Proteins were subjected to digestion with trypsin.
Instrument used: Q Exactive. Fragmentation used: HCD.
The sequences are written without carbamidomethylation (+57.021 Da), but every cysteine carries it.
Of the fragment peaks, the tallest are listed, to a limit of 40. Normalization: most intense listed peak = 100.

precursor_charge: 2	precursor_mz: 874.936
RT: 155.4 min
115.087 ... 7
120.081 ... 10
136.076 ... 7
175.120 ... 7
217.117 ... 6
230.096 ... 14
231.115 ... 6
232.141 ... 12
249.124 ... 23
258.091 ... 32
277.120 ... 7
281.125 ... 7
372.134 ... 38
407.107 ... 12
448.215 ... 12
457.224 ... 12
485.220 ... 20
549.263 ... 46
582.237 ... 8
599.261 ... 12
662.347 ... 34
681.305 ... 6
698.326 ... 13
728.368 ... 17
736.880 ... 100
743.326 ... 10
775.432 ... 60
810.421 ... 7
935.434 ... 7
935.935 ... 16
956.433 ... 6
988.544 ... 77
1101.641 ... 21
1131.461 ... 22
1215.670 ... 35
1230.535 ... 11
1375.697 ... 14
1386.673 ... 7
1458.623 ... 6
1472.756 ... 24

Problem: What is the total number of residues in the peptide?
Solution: 15 residues long.

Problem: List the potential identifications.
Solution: {"EFPCNINVLITSEGR": 0.99}

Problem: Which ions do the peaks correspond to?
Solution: 120.081 imm. F, 175.120 y1, 230.096 int(PC-CO), 232.141 y2, 249.124 a2, 258.091 int(PC), 277.120 b2, 372.134 int(PCN), 448.215 y4, 485.220 int(PCNI), 549.263 y5, 599.261 int(PCNIN), 662.347 y6, 698.326 int(PCNINV), 728.368 y13-NH3 2+, 736.880 y13 2+, 743.326 b6-H2O, 775.432 y7, 810.421 y14 2+, 956.433 b8-H2O, 988.544 y9, 1215.670 y11, 1375.697 y12, 1472.756 y13